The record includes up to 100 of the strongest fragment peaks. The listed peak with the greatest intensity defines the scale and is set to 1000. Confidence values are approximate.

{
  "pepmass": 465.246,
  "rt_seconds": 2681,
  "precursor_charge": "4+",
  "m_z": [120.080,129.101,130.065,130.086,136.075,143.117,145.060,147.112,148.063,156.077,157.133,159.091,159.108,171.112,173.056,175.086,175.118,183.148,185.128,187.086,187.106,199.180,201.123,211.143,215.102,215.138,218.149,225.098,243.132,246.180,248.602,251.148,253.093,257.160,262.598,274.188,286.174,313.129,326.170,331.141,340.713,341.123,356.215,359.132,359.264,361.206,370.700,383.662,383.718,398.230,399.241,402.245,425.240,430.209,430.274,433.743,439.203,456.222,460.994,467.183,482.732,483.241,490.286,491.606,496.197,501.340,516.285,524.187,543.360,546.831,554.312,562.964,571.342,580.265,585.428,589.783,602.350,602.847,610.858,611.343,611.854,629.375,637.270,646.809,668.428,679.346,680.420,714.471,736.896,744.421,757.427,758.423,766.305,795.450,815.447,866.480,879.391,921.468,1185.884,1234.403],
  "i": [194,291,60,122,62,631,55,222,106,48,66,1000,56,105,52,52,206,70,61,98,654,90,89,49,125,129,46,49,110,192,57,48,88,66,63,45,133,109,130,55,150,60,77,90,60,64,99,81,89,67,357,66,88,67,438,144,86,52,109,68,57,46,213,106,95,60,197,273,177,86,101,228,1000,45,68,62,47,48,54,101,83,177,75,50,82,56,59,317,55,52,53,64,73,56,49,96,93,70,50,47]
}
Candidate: C(pyrocam)KDHIELLADHLGVVR (moderate, 70%)
Fragment annotation: {"175.118": "y1", "274.188": "y2", "430.274": "y4", "543.360": "y5", "680.420": "y6", "340.713": "y6++", "795.450": "y7", "398.230": "y7++", "866.480": "y8", "433.743": "y8++", "490.286": "y9++", "546.831": "y10++", "611.343": "y11++", "524.187": "b4", "262.598": "b4++", "637.270": "b5", "766.305": "b6", "383.662": "b6++", "879.391": "b7", "589.783": "b10++", "439.203": "b11+++", "257.160": "y2-NH3", "425.240": "y8-NH3++", "602.350": "y11-H2O++", "602.847": "y11-NH3++", "359.132": "a3", "496.197": "a4", "460.994": "precursor-NH3++++", "356.215": "internal IEL"}

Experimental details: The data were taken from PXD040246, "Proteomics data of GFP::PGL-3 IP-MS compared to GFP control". Biological source: Caenorhabditis elegans. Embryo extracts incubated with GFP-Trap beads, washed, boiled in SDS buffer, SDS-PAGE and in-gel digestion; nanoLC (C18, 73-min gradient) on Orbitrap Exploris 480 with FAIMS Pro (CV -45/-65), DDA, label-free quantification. Sample conditions: material: embryos; treatment: heat stress (26 °C); extract: GFP-Trap immunoprecipitation. The protease used was trypsin. Acquired on Orbitrap Exploris 480 with HCD.